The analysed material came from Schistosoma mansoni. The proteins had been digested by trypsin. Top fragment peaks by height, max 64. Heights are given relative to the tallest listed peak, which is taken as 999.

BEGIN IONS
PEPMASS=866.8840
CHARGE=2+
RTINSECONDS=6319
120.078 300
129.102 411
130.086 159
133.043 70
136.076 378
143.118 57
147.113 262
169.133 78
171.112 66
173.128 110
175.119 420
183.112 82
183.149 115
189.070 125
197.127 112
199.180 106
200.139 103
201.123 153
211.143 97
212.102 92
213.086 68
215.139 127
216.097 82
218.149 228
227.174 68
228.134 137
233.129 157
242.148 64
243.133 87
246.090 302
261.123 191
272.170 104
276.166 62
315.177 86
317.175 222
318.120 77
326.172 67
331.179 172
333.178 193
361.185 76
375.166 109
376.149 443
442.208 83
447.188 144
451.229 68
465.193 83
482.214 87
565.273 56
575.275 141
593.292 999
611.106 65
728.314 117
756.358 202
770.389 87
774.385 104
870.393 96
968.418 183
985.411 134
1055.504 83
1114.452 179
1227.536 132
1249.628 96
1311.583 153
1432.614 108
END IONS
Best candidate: MGGLM(+15.99)LEDNYPYDAK (firm, 99%)
Mass error: +2.9 ppm | Bonds covered: 11 of 14 | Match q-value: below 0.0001 | Measured neutral mass: 1731.753 Da | Residues the ladder does not order: M1-G2, L4-M5, P11-Y12
Interpreted peaks:
| m/z | ion |
|---|---|
| 129.102 | y1-H2O |
| 130.086 | y1-NH3 |
| 136.076 | imm(Y) |
| 147.113 | y1 |
| 189.070 | b2 |
| 200.139 | y2-H2O |
| 201.123 | y2-NH3 |
| 218.149 | y2 |
| 228.134 | GGL internal |
| 246.090 | b3 |
| 333.178 | y3 |
| 375.166 | NYP internal |
| 376.149 | PYD internal |
| 442.208 | b5-CH4SO |
| 447.188 | PYDA internal |
| 575.275 | y5-H2O |
| 593.292 | y5 |
| 756.358 | y6 |
| 870.393 | y7 |
| 968.418 | y8-NH3 |
| 985.411 | y8 |
| 1114.452 | y9 |
| 1227.536 | y10 |